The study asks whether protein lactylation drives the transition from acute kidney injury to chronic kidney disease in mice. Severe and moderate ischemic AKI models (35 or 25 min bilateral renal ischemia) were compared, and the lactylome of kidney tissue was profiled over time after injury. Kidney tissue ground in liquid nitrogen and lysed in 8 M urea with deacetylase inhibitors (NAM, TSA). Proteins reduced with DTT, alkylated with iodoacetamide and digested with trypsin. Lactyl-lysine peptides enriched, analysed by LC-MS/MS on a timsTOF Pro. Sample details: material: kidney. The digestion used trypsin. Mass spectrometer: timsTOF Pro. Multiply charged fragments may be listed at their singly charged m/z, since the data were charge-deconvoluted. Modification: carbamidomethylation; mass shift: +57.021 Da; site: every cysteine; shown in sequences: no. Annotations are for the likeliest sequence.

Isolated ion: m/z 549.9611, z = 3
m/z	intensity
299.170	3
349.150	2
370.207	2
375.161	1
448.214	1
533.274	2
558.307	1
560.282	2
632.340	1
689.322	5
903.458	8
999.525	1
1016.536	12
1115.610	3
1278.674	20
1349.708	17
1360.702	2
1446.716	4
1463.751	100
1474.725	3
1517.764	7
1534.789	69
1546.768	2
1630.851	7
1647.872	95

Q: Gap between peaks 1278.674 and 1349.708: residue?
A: The separation is 71.034, consistent with alanine (A) at residue mass 71.037.

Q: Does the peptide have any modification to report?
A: Yes, report hydroxyisobutyrylation on K8.

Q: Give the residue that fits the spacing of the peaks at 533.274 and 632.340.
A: The match is valine (V): gap 99.066, residue mass 99.068.

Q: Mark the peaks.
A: y_11+ (1463.751), precursor+ (1647.872), y_12+ (1534.789), y_9+ (1278.674), y_10+ (1349.708), y_7+ (1016.536), y_6+ (903.458), y_12-NH3+ (1517.764), y_5+ (689.322), y_11-NH3+ (1446.716), y_8+ (1115.610), b_3+ (299.170), b_4+ (370.207), y_4+ (560.282), internal NAY (349.150), b_5+ (533.274), y_8++ (558.307), b_6+ (632.340), y_7-NH3+ (999.525)

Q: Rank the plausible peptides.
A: IANAYVIK[hydroxyisobutyryl]EHFEK
Match probability: 90%
Alternative assignments: -

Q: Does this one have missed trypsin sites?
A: Missed sites: 0.

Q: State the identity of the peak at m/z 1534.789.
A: The peak at m/z 1534.789 is the ion y_12+, which here means the last 12 residues (ANAYVIKEHFEK), charge 1+.

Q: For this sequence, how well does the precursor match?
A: m/z (calc) = 549.9629; error = -3.2 ppm.

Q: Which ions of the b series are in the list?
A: b3, b4, b5 and b6.